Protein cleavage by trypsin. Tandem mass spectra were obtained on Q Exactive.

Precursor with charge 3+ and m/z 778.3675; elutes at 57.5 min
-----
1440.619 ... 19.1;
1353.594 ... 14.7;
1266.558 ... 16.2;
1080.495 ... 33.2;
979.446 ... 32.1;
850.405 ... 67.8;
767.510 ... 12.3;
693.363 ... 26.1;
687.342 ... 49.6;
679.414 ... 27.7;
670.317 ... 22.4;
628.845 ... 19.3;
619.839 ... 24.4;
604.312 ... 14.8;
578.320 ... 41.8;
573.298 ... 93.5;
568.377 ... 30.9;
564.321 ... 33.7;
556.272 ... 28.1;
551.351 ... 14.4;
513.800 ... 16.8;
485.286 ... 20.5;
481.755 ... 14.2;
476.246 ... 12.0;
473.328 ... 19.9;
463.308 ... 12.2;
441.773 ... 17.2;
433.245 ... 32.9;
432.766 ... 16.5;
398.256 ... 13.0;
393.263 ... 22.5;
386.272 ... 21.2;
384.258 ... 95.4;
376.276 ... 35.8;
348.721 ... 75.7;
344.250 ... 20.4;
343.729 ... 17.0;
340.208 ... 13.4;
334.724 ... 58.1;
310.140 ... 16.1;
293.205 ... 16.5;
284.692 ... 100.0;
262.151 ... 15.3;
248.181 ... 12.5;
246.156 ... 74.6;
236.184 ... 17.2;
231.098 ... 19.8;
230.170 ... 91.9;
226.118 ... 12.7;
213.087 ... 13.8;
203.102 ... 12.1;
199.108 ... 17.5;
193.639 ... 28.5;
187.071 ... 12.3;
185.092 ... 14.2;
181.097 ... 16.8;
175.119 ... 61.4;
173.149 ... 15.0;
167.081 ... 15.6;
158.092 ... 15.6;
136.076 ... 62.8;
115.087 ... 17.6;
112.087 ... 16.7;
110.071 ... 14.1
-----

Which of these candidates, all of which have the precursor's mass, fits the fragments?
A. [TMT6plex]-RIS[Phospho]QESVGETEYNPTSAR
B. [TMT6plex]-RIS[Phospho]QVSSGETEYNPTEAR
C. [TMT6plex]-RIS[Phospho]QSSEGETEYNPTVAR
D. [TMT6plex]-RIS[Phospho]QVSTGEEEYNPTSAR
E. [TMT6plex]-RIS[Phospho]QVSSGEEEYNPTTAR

Candidate B. Number of matched b and y ions: 4 for A, 13 for B, 4 for C, 6 for D and 8 for E.

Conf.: 99%
Assignments:
imm(R-NH3) 112.087
imm(Y) 136.076
y1-NH3 158.092
y1 175.119
int PT-H2O 181.097
int GE 187.071
b1++ 193.639
int PT 199.108
int ET-CO 203.102
int ET-H2O 213.087
intact tag 230.170
int ET 231.098
y2 246.156
b3-H3PO4++ 284.692
b4-H3PO4++ 348.721
b1 386.272
b5-H3PO4++ 398.256
b6-H3PO4++ 441.773
y4 476.246
b6-H2O++ 481.755
b7-H3PO4++ 485.286
b8-H3PO4++ 513.800
y5-NH3 556.272
b3-H3PO4 568.377
y5 573.298
b9-H3PO4++ 578.320
b10-H3PO4++ 628.845
y6-NH3 670.317
y6 687.342
b11-H3PO4++ 693.363
y7 850.405
y8 979.446
y9 1080.495
y11 1266.558
y12 1353.594
y13 1440.619